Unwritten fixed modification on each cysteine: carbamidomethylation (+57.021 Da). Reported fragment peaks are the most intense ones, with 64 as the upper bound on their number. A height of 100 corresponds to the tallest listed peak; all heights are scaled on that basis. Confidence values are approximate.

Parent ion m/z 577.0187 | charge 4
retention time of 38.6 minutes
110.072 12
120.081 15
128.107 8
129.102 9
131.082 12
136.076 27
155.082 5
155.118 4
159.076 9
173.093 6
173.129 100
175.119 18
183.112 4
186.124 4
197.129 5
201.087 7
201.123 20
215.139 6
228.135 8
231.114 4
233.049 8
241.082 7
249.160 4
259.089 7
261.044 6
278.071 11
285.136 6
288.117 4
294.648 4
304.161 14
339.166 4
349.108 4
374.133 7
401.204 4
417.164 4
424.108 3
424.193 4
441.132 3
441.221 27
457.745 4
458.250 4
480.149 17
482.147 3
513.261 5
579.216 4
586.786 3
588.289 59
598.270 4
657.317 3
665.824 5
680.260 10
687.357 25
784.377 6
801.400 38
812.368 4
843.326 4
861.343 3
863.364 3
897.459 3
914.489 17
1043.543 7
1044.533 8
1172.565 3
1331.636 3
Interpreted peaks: y1 at 175.119, y2 at 304.161, y3 at 441.221, y4 at 588.289, y4²⁺ at 294.648, y5 at 687.357, y6 at 801.400, y6²⁺ at 401.204, y7 at 914.489, y7²⁺ at 457.745, y9 at 1172.565, y9²⁺ at 586.786, y11²⁺ at 665.824, y3-NH3 at 424.193, y6-NH3 at 784.377, y7-NH3 at 897.459, y8-H2O²⁺ at 513.261, int. SA-CO at 131.082, int. SA at 159.076, int. AE-CO at 173.093, int. LS-CO at 173.129, int. LS-H2O at 183.112, int. AE at 201.087, int. LS at 201.123, int. LN at 228.135, int. FH at 285.136, int. SAE at 288.117, int. SAEE at 417.164, imm H at 110.072, imm F at 120.081, imm Y at 136.076, y7²⁺ iso1 at 458.250
Proposed peptide: (carb)-VMAHGCYLSAEELNVFHER
Est. probability: 99%
Not ruled out: nothing close
Modified residues: carbamylation on the N-terminus; Backbone bonds with an ion: 9 of 18; Stretches of unproven order: V1-L8, S9-A10

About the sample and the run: Taxonomy: Homo sapiens. Fragmentation was carried out by HCD.